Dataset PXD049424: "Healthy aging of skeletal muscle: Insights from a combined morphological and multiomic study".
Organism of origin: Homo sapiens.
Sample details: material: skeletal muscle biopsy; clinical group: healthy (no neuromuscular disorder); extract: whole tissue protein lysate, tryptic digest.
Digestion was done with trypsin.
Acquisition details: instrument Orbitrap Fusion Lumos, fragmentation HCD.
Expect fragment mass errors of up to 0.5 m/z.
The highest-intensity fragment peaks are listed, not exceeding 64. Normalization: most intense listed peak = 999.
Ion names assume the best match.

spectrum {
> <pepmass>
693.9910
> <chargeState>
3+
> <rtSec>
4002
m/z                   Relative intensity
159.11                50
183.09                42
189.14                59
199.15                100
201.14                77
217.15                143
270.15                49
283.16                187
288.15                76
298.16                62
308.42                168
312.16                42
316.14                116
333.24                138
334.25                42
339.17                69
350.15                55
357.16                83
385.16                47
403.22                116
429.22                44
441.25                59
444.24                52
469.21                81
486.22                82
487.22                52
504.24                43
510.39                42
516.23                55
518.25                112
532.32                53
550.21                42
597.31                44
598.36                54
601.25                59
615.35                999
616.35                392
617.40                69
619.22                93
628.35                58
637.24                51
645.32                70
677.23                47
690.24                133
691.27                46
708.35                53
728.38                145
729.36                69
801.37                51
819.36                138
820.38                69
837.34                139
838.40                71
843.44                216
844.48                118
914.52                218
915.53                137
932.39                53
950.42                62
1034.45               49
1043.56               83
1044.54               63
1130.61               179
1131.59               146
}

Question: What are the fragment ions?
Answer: 333.24 [y2 +WK]; 518.25 [y4 +GQ]; 615.35 [y5 +P]; 308.42 [y5^2]; 728.38 [y6 +I]; 843.44 [y7 +D]; 914.52 [y8 +A]; 1043.56 [y9 +E]; 1130.61 [y10 +S]; 217.15 [b2 +ES]; 288.15 [b3 +A]; 637.24 [b6 +SFD]; 708.35 [b7 +A]; 837.34 [b8 +E]; 950.42 [b9 +I]; 316.14 [y2-17]; 444.24 [y3-17]; 597.31 [y5-18]; 598.36 [y5-17]; 199.15 [b2-18]; 270.15 [b3-18]; 357.16 [b4-18]; 504.24 [b5-18]; 690.24 [b7-18]; 819.36 [b8-18]; 510.39 [b10-18^2]; 801.37 [b16-18^2]; 189.14 [a2]; 619.22 [b12^2 or b6-18]; 159.11 [immonium W]; 616.35 [y5+i]; 691.27 [b7-18+i]; 729.36 [y6+i]; 820.38 [b8-18+i]; 838.40 [b8+i]; 844.48 [y7+i]; 915.53 [y8+i]; 1044.54 [y9+i]; 1131.59 [y10+i]

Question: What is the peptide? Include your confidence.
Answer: ESASFDAEISEADIPGQWK
Probability: 0.99